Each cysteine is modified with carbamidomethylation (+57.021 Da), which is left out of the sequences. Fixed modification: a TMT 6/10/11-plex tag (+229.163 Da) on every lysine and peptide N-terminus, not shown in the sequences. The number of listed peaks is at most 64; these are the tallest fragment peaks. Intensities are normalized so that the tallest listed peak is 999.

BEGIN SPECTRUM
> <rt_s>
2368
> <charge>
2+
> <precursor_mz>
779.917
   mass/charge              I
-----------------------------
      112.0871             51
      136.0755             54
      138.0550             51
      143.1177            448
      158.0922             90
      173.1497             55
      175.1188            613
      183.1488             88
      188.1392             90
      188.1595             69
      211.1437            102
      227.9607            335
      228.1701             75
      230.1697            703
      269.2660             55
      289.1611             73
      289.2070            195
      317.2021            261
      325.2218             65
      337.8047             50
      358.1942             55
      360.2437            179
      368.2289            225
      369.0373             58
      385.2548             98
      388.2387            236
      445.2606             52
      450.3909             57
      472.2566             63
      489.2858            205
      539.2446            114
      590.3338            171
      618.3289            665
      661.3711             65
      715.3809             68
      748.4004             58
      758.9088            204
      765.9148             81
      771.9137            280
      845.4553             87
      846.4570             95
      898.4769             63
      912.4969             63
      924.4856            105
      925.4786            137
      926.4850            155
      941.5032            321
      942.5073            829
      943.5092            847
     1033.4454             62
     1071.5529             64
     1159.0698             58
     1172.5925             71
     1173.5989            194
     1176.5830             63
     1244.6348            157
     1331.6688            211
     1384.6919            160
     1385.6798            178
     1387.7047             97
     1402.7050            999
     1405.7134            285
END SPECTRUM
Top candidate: SATEPPSSTSPLR (99%)
Formula: C63[13C]4H112N17[15N]O24
Explained intensity: 36%
Cleavages seen: 7 of 12
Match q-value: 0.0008
Neutral mass: 1557.819 Da
Stretches of unproven order: P6-S10, P11-L12
Ion assignments: 112.09 [imm. R-NH3]; 158.09 [y1-NH3+]; 175.12 [y1+]; 230.17 [whole tag]; 289.21 [a1+]; 317.20 [b1+]; 360.24 [a2+]; 368.23 [y3-NH3+]; 385.25 [y3+]; 388.24 [b2+]; 489.29 [b3+]; 590.33 [a4+]; 618.33 [b4+]; 715.38 [b5+]; 924.49 [y9-NH3+]; 941.50 [y9+]

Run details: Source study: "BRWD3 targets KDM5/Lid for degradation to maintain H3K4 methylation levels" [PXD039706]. The sample was obtained from Drosophila melanogaster. Experimental condition: material: embryos; time: 18-24 h after egg laying; extract: anti-HA immunoprecipitation; mixed conditions: BRWD3-HA IP and Oregon-R control IP, 3 replicates each. The digestion used trypsin. Precursors were fragmented using HCD; instrument: Orbitrap Fusion.